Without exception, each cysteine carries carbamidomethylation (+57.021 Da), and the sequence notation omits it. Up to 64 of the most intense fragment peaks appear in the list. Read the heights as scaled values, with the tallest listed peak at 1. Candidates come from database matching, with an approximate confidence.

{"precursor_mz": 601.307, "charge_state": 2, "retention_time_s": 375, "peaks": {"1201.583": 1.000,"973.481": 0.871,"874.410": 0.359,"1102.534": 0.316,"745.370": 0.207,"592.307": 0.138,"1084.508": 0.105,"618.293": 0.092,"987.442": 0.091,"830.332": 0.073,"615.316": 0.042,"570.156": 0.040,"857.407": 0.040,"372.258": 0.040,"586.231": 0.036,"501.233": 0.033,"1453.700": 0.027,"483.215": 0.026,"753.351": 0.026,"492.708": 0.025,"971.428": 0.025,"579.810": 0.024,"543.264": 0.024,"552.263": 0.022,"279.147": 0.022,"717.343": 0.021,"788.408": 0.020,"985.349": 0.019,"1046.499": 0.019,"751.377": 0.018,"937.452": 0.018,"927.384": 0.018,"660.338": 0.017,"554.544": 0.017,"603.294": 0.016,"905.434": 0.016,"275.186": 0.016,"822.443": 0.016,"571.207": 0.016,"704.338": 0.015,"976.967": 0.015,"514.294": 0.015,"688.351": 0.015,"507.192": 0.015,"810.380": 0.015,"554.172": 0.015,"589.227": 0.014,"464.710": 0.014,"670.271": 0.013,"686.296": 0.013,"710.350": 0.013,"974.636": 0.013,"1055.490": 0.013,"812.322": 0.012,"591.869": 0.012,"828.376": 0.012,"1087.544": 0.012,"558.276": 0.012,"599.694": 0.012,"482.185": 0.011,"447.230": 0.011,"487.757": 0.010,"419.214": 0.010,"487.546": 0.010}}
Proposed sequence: VEVEEEDPKK
Estimated probability: 90%
Mods: none
Share of listed intensity explained: 74%
Precursor neutral mass: 1200.599 Da
Order not fixed by the main ion series: E5-D7
Fragment assignments: y3 = 372.258, y9-NH3²⁺ = 543.264, prec-H2O²⁺ = 592.307, y6 = 745.370, b7-H2O = 812.322, b7 = 830.332, y7 = 874.410, b8 = 927.384, y8 = 973.481, b9 = 1055.490, y9-H2O = 1084.508, y9 = 1102.534, prec = 1201.583

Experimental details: Derived from Periconia digitata. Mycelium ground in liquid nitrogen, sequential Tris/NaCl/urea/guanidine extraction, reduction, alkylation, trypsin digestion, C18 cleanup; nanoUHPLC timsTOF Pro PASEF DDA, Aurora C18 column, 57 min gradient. Digestion enzyme: trypsin. Data were collected on timsTOF Pro.